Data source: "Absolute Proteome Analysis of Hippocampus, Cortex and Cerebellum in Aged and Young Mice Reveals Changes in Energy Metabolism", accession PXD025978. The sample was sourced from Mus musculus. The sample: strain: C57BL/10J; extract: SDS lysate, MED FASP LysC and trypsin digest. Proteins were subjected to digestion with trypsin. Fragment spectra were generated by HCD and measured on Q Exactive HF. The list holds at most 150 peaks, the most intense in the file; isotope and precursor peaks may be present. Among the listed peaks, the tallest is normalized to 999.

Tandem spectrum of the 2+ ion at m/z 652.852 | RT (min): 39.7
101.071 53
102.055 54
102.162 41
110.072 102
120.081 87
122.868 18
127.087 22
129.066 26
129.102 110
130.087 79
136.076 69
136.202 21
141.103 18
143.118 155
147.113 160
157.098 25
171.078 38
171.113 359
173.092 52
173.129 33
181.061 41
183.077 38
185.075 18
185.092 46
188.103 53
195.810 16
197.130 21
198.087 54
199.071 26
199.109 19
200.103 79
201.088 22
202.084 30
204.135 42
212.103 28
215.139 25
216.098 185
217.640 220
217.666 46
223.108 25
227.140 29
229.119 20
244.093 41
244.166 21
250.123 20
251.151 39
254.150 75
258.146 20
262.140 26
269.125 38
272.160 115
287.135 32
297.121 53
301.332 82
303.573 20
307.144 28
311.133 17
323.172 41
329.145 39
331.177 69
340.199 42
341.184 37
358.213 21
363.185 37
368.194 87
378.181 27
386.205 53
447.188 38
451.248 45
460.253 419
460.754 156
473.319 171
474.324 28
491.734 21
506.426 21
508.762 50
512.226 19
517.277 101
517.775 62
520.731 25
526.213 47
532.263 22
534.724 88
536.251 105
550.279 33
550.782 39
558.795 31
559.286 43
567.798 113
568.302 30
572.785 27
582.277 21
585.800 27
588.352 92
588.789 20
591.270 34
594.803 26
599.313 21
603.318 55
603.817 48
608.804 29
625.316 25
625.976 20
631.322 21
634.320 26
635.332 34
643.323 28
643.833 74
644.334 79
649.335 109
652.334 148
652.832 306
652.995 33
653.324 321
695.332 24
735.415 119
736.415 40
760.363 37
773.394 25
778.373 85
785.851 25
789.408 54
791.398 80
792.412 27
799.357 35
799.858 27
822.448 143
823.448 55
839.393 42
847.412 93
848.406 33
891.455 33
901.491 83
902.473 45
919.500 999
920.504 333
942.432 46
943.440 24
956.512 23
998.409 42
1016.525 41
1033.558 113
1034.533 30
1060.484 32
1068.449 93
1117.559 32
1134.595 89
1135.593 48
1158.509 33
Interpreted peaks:
imm. F: 120.081
y_1-18: 129.102
y_1-17: 130.087
a_2: 143.118
y_1: 147.113
int. PS-28: 157.098
b_2: 171.113
int. AT: 173.092
int. PS: 185.092
int. TN-28: 188.103
int. TN-18: 198.087
int. NP: 212.103
int. TN: 216.098
a_3: 244.166
b_3-18: 254.150
int. ATN-18: 269.125
b_3: 272.160
int. ATN: 287.135
b_4-18: 368.194
b_4: 386.205
int. PSFD: 447.188
y_8-18^2: 451.248
y_8^2: 460.253
y_8^2+i: 460.754
y_4: 473.319
y_4+i: 474.324
y_9-17^2: 508.762
y_9^2: 517.277
y_9^2+i: 517.775
y_10-18^2: 558.795
y_10-17^2: 559.286
y_10^2: 567.798
y_10^2+i: 568.302
y_5: 588.352
y_11-17^2: 594.803
y_11^2: 603.318
y_11^2+i: 603.817
precursor-17^2: 644.334
y_6: 735.415
y_6+i: 736.415
y_7: 822.448
y_7+i: 823.448
y_8-18: 901.491
y_8-17: 902.473
y_8: 919.500
y_8+i: 920.504
y_9-17: 1016.525
y_9: 1033.558
y_10-17: 1117.559
y_10: 1134.595
y_10+i: 1135.593
First choice: VATNPSFDGRLK, secure, 99%
Modified residues: none
Formula: C57H93N17O18
Theoretical neutral mass: 1303.6884 Da
Matched intensity: 55%
Protein: Atlastin-2 (Atl2, Q6PA06)
Protein positions: 303-314